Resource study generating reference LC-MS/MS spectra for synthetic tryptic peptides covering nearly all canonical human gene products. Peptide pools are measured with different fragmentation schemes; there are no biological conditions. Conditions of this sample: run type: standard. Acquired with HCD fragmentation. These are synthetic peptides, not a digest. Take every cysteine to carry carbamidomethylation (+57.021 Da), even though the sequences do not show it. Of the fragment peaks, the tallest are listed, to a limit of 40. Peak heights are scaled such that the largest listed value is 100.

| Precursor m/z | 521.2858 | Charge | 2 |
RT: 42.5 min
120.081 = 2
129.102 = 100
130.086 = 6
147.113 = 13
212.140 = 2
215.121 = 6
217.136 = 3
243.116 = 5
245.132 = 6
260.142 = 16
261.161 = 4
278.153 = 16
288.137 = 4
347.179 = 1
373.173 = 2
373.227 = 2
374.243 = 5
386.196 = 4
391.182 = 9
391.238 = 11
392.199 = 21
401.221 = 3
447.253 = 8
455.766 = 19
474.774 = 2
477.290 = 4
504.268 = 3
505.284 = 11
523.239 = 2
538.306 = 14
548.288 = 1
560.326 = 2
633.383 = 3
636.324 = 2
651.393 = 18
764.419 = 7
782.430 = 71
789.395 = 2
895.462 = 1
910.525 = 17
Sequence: MKMLFLMK [99%]
Calculated mass: 1040.5585 Da | Error: -1.4 ppm | Matched intensity: 91% | Cleavages seen: 7 of 7 | Observed mass: 1040.557 Da
Assignments: F immonium (120.081); y1-H2O (129.102); y1-NH3 (130.086); y1 (147.113); internal ML-CO (217.136); b2-NH3 (243.116); internal ML (245.132); b2 (260.142); internal LF (261.161); y2 (278.153); b3-H2O (373.173); y3-H2O (373.227); internal LFL (374.243); b3 (391.182); y3 (391.238); internal MLF (392.199); y7-NH3^2 (447.253); y7^2 (455.766); b4 (504.268); internal MLFL (505.284); y4 (538.306); y5 (651.393); b6 (764.419); y6 (782.430); b7 (895.462); y7 (910.525)